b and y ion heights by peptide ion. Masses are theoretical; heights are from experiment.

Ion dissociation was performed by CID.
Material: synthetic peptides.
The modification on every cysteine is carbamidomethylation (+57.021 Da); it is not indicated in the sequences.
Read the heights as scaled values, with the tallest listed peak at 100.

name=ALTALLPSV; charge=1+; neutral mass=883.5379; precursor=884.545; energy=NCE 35
m/z (Th)|Abundance [%]|annotation
583.381|100|b6
470.297|27|b5
415.255|6|y4
357.213|3|b4
767.466|3|b8
302.171|2|y3
680.434|2|b7
286.176|2|b3
700.424|1|y7
528.339|1|y5
599.376|1|y6

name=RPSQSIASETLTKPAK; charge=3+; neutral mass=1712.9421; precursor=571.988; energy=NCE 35
m/z (Th)|Abundance [%]|annotation
544.345|100|y5
740.405|86|b7
758.477|82|y7
657.429|63|y6
669.368|61|b6
556.284|48|b5
315.203|46|y3
956.480|40|b9
529.267|38|b10++
370.706|35|b7++
974.552|33|y9
827.437|31|b8
379.742|29|y7++
487.779|28|y9++
523.298|27|y10++
478.743|27|b9++
784.426|26|b15++
443.298|25|y4
1045.589|23|y10
444.263|19|y8++
636.333|18|b12++
779.428|17|y15++
887.520|17|y8
1057.527|15|b10
414.222|13|b8++
335.188|12|b6++
1170.611|11|b11
1271.659|10|b12
254.161|10|b2
329.218|8|y6++
700.381|7|b13++
278.646|5|b5++
585.809|4|b11++
272.676|4|y5++
748.907|4|b14++
341.193|3|b3
218.150|3|y2
730.901|3|y14++
623.356|2|y12++
687.385|1|y13++
171.100|1|b3++
1158.673|1|y11
235.130|1|b4++
579.840|1|y11++
1245.705|1|y12
1399.754|1|b13
222.152|1|y4++
1460.796|1|y14

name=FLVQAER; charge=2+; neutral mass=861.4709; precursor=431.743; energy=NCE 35
m/z (Th)|Abundance [%]|annotation
602.326|100|y5
261.160|45|b2
503.257|31|y4
375.199|19|y3
360.228|12|b3
301.666|9|y5++
175.119|7|y1
688.366|6|b6
715.410|5|y6
358.208|4|y6++
488.287|4|b4
304.162|4|y2
559.324|2|b5
252.132|1|y4++

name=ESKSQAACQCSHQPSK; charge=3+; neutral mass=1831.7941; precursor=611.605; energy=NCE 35
m/z (Th)|Abundance [%]|annotation
744.820|100|y13++
331.198|41|y3
751.809|30|b13++
637.274|28|y11++
566.237|22|y9++
601.756|20|y10++
843.378|18|y7
843.852|18|b15++
701.304|13|y12++
687.780|12|b12++
596.315|12|y5
683.347|11|y6
575.734|9|b10++
808.867|9|y14++
459.256|8|y4
971.436|6|y8
342.177|4|y6++
631.305|3|b6
422.193|3|y7++
298.661|3|y5++
560.267|2|b5
234.145|2|y2
351.674|2|b7++
432.209|2|b4
1131.467|2|y9
495.719|1|b9++
990.431|1|b9
345.177|1|b3
702.342|1|b7
217.082|1|b2
862.372|1|b8
1202.504|1|y10
280.637|1|b5++
1150.462|1|b10

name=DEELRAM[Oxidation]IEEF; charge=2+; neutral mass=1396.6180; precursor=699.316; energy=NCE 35
m/z (Th)|Abundance [%]|annotation
616.777|100|b10++
974.461|32|b8
1103.504|29|b9
861.377|19|b7
552.255|12|b9++
643.305|12|b5
1232.546|8|b10
537.255|7|y4
911.429|7|y7
755.328|6|y6
424.171|6|y3
487.203|5|b4
487.734|5|b8++
714.342|5|b6
295.129|5|y2
374.119|3|b3
1024.513|3|y8
684.291|3|y5
577.282|3|y9++
245.077|2|b2
1153.556|2|y9
641.803|1|y10++
431.192|1|b7++
456.218|1|y7++
322.156|1|b5++

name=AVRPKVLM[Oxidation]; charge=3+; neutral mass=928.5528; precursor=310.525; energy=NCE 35
m/z (Th)|Abundance [%]|annotation
380.231|100|y6++
382.761|94|b7++
429.765|90|y7++
166.053|21|y1
171.113|13|b2
327.214|10|b3
302.180|7|y5++
164.111|6|b3++
326.219|5|b6++
279.137|5|y2
552.362|2|b5
603.353|2|y5
378.206|1|y3
276.684|1|b5++
506.301|1|y4
212.637|1|b4++
253.654|1|y4++
424.267|1|b4
651.430|1|b6
759.455|1|y6

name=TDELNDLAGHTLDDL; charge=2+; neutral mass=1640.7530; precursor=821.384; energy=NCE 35
m/z (Th)|Abundance [%]|annotation
755.836|100|b14++
770.368|51|y7
698.323|36|b13++
841.405|34|y8
1280.612|28|b12
1183.559|23|y11
872.400|16|b8
1069.516|16|y10
713.346|14|y6
954.489|14|y9
688.278|11|b6
801.362|11|b7
1395.639|9|b13
1066.480|9|b10
1296.643|7|y12
1167.528|7|b11
640.810|7|b12++
459.209|6|b4
346.124|6|b3
576.288|6|y5
573.251|4|b5
362.156|4|y3
584.267|3|b11++
1425.686|2|y13
929.421|2|b9
247.129|2|y2
475.240|2|y4
648.825|1|y12++
1510.666|1|b14
592.283|1|y11++
535.262|1|y10++
533.744|1|b10++
421.206|1|y8++
1540.713|1|y14

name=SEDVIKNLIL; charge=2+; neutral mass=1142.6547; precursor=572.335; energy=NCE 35
m/z (Th)|Abundance [%]|annotation
506.787|100|b9++
899.483|49|b8
450.245|47|b8++
544.261|17|b5
1012.567|15|b9
713.492|10|y6
600.408|8|y5
431.177|7|b4
245.186|6|y2
927.587|5|y8
786.399|5|b7
332.109|4|b3
672.356|2|b6
217.082|2|b2
812.560|2|y7
393.703|2|b7++
472.313|1|y4
357.250|1|y6++
358.270|1|y3
464.297|1|y8++
406.784|1|y7++

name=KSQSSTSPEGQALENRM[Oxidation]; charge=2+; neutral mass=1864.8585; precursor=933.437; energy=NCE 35
m/z (Th)|Abundance [%]|annotation
1160.536|100|y10
869.389|81|y16++
850.914|52|b16++
706.337|38|b7
1247.568|37|y11
1430.676|26|b14
436.197|25|y3
749.361|25|y6
678.324|19|y5
565.240|19|y4
1301.633|17|b13
1117.512|15|b11
1435.648|14|y13
1348.616|14|y12
619.305|12|b6
1522.680|12|y14
1188.549|10|b12
877.420|9|y7
1063.484|6|y9
825.873|5|y15++
580.772|5|y10++
989.453|5|b10
431.225|4|b4
624.288|4|y11++
518.257|3|b5
1737.771|3|y16
1544.719|3|b15
803.389|2|b8
1650.739|2|y15
344.193|2|b3
322.154|2|y2
761.844|2|y14++
402.198|2|b8++
559.260|2|b11++
594.778|1|b12++
495.230|1|b10++
718.328|1|y13++
651.320|1|b13++
532.245|1|y9++
674.812|1|y12++
934.441|1|y8
1700.820|1|b16

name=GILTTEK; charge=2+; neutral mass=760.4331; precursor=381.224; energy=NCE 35
m/z (Th)|Abundance [%]|annotation
591.335|100|y5
478.251|44|y4
171.113|27|b2
284.197|15|b3
296.171|14|y5++
352.713|5|y6++
147.113|4|y1
615.335|3|b6
276.155|3|y2
486.292|2|b5
377.203|1|y3
385.245|1|b4

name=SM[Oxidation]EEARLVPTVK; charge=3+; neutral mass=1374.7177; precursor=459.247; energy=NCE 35
m/z (Th)|Abundance [%]|annotation
571.332|100|y10++
442.290|28|y8++
444.282|25|y4
506.811|14|y9++
235.075|12|b2
644.850|12|y11++
417.195|8|b7++
493.160|5|b4
360.653|4|b6++
406.771|3|y7++
364.117|3|b3
615.313|3|b11++
466.729|3|b8++
565.779|2|b10++
932.451|2|b8
833.382|2|b7
564.197|2|b5
147.113|2|y1
656.434|2|y6
720.298|2|b6
222.644|1|y4++
543.350|1|y5
246.181|1|y2
515.255|1|b9++
347.229|1|y3
272.179|1|y5++
1130.551|1|b10
812.535|1|y7
174.118|1|y3++
883.572|1|y8
1012.615|1|y9
1029.503|1|b9

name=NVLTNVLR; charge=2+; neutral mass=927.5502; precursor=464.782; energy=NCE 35
m/z (Th)|Abundance [%]|annotation
715.446|100|y6
214.119|29|b2
602.362|29|y5
327.203|15|b3
501.314|6|y4
288.203|4|y2
428.250|4|b4
175.119|3|y1
754.446|2|b7
641.362|2|b6
358.227|2|y6++
387.271|2|y3
407.761|1|y7++
542.293|1|b5
814.515|1|y7